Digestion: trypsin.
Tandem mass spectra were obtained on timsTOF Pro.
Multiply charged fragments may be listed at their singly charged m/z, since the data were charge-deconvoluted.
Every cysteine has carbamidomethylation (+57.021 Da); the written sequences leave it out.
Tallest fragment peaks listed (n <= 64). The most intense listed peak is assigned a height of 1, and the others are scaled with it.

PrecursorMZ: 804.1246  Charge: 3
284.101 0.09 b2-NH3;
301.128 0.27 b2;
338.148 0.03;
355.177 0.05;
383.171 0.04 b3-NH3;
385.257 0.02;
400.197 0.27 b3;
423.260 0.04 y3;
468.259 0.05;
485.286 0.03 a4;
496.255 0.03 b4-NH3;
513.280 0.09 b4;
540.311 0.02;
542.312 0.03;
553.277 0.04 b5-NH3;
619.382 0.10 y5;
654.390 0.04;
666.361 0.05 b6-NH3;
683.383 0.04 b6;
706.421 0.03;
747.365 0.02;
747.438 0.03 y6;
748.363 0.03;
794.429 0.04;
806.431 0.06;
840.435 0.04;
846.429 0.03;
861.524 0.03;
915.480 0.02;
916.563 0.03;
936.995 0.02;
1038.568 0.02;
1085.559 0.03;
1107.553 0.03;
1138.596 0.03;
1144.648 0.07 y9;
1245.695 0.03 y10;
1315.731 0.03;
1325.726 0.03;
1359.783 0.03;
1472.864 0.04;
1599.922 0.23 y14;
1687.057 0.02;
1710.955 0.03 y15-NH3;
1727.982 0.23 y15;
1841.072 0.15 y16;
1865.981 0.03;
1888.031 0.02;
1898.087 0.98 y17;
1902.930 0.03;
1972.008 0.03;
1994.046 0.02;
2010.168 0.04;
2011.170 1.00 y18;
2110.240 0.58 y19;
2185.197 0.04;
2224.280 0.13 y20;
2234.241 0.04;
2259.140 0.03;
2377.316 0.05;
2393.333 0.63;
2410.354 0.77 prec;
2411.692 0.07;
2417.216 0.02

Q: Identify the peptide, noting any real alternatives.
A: WNVLGLQGALLTHFLQPVYLK
Estimated probability: 99%

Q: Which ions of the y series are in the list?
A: y3, y5, y6, y9, y10, y14, y15, y16, y17, y18, y19 and y20.

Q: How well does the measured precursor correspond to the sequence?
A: A theoretical m/z of 804.1264 puts the error at -2.2 ppm.

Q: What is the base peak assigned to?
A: The annotation at m/z 2011.170 is y18, which stands for the last 18 residues (LGLQGALLTHFLQPVYLK), charge 1+.